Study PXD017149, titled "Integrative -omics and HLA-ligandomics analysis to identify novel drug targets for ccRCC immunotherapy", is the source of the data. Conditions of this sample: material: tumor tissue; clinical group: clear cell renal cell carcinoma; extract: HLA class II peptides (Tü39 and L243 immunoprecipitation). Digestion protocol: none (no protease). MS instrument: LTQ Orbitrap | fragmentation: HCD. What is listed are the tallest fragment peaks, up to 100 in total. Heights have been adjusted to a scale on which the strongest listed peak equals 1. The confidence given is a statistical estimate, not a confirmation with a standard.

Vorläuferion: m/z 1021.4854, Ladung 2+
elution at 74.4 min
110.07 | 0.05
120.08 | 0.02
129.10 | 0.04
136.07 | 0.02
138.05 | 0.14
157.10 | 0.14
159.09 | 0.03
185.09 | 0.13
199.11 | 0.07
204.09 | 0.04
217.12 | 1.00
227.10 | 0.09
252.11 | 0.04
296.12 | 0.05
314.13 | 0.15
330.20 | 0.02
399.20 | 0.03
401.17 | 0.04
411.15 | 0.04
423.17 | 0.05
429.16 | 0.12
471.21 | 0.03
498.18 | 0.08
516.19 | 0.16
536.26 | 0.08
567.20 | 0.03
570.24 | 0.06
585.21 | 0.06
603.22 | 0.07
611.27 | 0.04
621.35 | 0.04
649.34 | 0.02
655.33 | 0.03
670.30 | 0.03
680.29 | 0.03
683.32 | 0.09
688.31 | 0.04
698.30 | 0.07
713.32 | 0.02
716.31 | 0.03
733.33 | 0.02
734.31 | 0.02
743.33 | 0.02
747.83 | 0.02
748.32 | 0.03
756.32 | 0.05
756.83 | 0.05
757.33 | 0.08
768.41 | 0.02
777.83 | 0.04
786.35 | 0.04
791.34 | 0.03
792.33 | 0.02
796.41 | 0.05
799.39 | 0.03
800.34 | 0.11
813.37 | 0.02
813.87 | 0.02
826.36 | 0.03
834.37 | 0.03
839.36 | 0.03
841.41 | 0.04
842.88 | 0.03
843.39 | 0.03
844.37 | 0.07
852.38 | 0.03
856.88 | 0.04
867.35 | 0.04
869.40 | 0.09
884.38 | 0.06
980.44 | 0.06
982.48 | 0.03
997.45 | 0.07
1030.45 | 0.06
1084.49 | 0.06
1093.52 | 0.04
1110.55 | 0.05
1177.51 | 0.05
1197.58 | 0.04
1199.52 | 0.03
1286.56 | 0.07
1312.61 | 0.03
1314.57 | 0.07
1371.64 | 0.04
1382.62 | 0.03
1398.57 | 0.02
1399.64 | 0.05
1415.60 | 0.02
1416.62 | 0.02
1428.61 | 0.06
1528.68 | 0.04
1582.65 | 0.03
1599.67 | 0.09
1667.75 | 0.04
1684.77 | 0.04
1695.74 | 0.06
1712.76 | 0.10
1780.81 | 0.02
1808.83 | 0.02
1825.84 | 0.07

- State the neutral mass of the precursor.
  First m/z − 1.00728, then × 2: 2040.956 Da.

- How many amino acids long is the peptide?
  It has 18 residues.

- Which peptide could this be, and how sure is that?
  SPESDSIQWFHNGNLIPT
Probability correct: 99%

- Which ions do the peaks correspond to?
  immonium H 110.07
immonium F 120.08
a(2) 157.10
immonium W 159.09
b(2) 185.09
y(2)-H2O 199.11
y(2) 217.12
int(PE) 227.10
int(HN) 252.11
b(3)-H2O 296.12
b(3) 314.13
y(3) 330.20
int(NGNL) 399.20
b(4) 401.17
int(HNGN) 423.17
int(PESD) 429.16
int(WFH) 471.21
b(5)-H2O 498.18
b(5) 516.19
b(6)-H2O 585.21
b(6) 603.22
a(7) 688.31
b(7)-H2O 698.30
b(7) 716.31
b(13)-H2O++ 734.31
b(13)++ 743.33
b(14)-H2O++ 791.34
b(14)++ 800.34
b(8)-H2O 826.36
b(8) 844.37
b(15)++ 856.88
b(9) 1030.45
b(10) 1177.51
b(11) 1314.57
b(12) 1428.61
b(14)-NH3 1582.65
b(14) 1599.67
a(15) 1684.77
b(15)-NH3 1695.74
b(15) 1712.76
b(16)-NH3 1808.83
b(16) 1825.84

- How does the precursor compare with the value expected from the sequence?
  Calculation gives m/z 1021.4843, hence an error of +1.0 ppm.